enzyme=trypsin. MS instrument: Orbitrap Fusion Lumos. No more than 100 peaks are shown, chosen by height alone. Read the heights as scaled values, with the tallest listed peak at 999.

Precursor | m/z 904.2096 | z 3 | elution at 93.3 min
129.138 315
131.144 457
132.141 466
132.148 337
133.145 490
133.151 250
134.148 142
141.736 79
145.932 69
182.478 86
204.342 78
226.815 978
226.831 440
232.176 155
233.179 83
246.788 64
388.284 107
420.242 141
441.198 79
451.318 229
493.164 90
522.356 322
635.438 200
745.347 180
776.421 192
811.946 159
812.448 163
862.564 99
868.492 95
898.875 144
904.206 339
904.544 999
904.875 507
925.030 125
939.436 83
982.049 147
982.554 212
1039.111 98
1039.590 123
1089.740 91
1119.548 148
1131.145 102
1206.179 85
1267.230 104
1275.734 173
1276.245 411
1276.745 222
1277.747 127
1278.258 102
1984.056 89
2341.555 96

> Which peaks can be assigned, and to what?
| m/z | ion |
|---|---|
| 904.544 | precursor 3+ M+1 |
| 904.875 | precursor 3+ M+2 |
| 133.145 | tag reporter |
| 132.141 | tag reporter |
| 131.144 | tag reporter |
| 904.206 | precursor 3+ |
| 132.148 | tag reporter |
| 522.356 | y2 |
| 129.138 | tag reporter |
| 133.151 | tag reporter |
| 451.318 | y1 |
| 982.554 | b12 2+ M+1 |
| 635.438 | y3 |
| 812.448 | b9 2+ M+1 |
| 811.946 | b9 2+ |
| 1119.548 | b7 |
| 982.049 | b12 2+ |
| 134.148 | tag reporter |
| 420.242 | b1 |
| 925.030 | b11 2+ |
| 862.564 | y5 |
| 868.492 | b10 2+ |

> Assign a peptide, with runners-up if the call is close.
(tmtpro)-DQIDEVDK(tmtpro)ALLNLLAK(tmtpro), very high, 99%

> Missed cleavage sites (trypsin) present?
Cleavage was missed after K8, for a total of 1.